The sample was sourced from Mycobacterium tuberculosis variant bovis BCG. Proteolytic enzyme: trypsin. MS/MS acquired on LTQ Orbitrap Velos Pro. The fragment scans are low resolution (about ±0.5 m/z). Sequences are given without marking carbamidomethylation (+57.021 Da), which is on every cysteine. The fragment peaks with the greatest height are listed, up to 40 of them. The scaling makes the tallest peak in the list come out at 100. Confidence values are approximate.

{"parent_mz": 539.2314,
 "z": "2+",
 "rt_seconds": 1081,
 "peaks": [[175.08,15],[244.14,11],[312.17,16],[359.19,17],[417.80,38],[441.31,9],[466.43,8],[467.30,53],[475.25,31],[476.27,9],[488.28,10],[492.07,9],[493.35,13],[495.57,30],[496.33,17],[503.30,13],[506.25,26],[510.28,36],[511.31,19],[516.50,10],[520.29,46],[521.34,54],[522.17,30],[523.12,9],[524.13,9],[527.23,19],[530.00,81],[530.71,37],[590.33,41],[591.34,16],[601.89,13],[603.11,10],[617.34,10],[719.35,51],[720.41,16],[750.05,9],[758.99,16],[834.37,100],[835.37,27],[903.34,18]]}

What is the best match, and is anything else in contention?
SGVDEDYHR (prob. 0.99)

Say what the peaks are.
834.37 y6, 530.00 prec-H2O++, 467.30 y7++, 719.35 y5, 590.33 y4, 417.80 y6++, 475.25 y3, 835.37 y6 isotope, 903.34 b8, 359.19 b4, 312.17 y2, 591.34 y4 isotope, 720.41 y5 isotope, 175.08 y1, 244.14 b3, 488.28 b5, 476.27 y3 isotope

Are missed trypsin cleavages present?
None present.

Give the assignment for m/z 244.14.
The identity of the m/z 244.14 peak is b3: the first 3 residues (SGV), charge 1+.